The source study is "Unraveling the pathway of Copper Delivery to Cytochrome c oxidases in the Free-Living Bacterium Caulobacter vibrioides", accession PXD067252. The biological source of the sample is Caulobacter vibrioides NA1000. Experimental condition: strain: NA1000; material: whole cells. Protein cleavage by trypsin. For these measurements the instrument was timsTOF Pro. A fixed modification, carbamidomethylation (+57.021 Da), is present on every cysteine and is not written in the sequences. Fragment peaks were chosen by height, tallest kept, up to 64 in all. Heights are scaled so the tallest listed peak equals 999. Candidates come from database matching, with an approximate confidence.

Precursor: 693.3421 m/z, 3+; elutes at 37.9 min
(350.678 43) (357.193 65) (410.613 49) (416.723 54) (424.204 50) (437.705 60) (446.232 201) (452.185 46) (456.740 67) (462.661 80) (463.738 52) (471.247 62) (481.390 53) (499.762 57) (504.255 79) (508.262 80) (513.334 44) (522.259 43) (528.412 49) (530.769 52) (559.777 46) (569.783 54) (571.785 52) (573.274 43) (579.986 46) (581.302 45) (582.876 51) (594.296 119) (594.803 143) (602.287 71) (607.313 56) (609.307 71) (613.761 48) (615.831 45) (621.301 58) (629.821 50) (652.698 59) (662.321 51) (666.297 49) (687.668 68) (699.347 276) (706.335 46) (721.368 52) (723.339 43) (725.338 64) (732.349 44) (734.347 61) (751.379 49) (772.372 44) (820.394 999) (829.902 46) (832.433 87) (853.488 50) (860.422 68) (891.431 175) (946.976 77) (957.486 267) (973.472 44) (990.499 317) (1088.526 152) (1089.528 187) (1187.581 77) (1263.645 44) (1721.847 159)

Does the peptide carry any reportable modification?
No.

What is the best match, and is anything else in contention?
WGLPKDYPMVAPNYAEAR - confident

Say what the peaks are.
y4+ at 446.232, y5+ at 609.307, y6+ at 723.339, y7+ at 820.394, y8+ at 891.431, y9+ at 990.499, y15+ at 1721.847, b3+ at 357.193, b7+ at 860.422, b8+ at 957.486, b9+ at 1088.526, b10+ at 1187.581, b10++ at 594.296, b11++ at 629.821, y8-NH3++ at 437.705, y9-NH3+ at 973.472, b11-NH3++ at 621.301, a7+ at 832.433, precursor-NH3+++ at 687.668, b9+ isotope at 1089.528

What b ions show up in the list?
b3, b7, b8, b9, b10 and b11.